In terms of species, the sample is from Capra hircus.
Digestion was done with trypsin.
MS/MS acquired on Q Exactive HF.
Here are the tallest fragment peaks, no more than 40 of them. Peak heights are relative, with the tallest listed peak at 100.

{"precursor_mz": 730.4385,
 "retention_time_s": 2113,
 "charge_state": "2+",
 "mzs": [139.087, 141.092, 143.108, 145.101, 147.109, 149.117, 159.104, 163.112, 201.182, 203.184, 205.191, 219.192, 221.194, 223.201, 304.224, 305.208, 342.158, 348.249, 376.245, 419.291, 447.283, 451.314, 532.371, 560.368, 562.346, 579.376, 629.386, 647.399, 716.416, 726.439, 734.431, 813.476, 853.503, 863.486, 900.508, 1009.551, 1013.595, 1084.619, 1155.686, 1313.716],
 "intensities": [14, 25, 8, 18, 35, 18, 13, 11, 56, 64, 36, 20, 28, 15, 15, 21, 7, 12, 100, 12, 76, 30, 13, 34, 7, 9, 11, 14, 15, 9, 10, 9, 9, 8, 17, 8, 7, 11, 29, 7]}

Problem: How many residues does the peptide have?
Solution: Number of residues: 8.

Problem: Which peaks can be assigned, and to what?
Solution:
451.314  y1
579.376  y2
726.439  y3
813.476  y4
900.508  y5
1013.595  y6
1084.619  y7
376.245  b1
447.283  b2
560.368  b3
647.399  b4
734.431  b5
1009.551  b7
562.346  y2-NH3
629.386  b4-H2O
716.416  b5-H2O
863.486  b6-H2O
348.249  a1
419.291  a2
532.371  a3
305.208  whole tag

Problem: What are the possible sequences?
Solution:
1. (+304.21)-AALSSFQK(+304.21) | very high, 99%

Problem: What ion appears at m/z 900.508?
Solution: m/z 900.508: y5, the last 5 residues (SSFQK), charge 1+.